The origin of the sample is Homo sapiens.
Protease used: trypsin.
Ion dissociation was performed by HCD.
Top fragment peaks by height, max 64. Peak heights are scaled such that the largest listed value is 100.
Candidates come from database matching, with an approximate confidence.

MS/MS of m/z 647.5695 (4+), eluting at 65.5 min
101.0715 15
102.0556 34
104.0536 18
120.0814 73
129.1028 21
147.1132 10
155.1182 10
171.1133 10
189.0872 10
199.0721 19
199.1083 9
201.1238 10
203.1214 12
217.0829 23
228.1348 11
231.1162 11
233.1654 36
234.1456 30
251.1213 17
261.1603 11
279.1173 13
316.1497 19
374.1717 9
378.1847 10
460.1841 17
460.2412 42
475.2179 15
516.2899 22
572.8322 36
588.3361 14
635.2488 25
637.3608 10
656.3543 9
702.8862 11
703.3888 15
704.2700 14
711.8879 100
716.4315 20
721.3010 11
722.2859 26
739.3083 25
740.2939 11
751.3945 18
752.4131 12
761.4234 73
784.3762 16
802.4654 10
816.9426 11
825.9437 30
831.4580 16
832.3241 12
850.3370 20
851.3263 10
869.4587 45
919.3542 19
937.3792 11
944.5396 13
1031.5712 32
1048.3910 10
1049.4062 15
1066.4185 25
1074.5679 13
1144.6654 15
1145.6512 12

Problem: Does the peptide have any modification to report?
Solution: Yes, the following: carbamidomethylation on C5.

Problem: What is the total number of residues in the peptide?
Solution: It has 22 residues.

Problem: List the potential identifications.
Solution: TPFEC(+57.02)SQSEVMFLSLDKKPESK
Match confidence: 95%

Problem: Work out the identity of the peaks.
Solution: 101.07: imm Q; 102.06: imm E; 104.05: imm M; 120.08: imm F; 129.10: y1-H2O; 147.11: y1; 171.11: a2; 189.09: int. SE-CO; 199.07: int. SE-H2O; 199.11: b2; 201.12: int. LS; 203.12: int. VM-CO; 217.08: int. SE; 231.12: int. VM; 233.17: int. FL-CO; 234.15: y2; 251.12: int. MF-CO; 261.16: int. FL; 279.12: int. MF; 316.15: int. SEV; 374.17: int. PFE; 378.18: int. VMF; 460.24: y4; 475.22: b4; 516.29: y9++; 572.83: y10++; 588.34: y5; 635.25: b5; 637.36: y11-H2O++; 702.89: y12-H2O++; 703.39: y12-H2O++ iso1; 704.27: b6-H2O; 711.89: y12++; 716.43: y6; 722.29: b6; 752.41: y13-H2O++; 761.42: y13++; 816.94: y14-H2O++; 825.94: y14++; 831.46: y7; 832.32: b7-H2O; 850.34: b7; 869.46: y15++; 919.35: b8-H2O; 937.38: b8; 944.54: y8; 1031.57: y9; 1066.42: b9; 1144.67: y10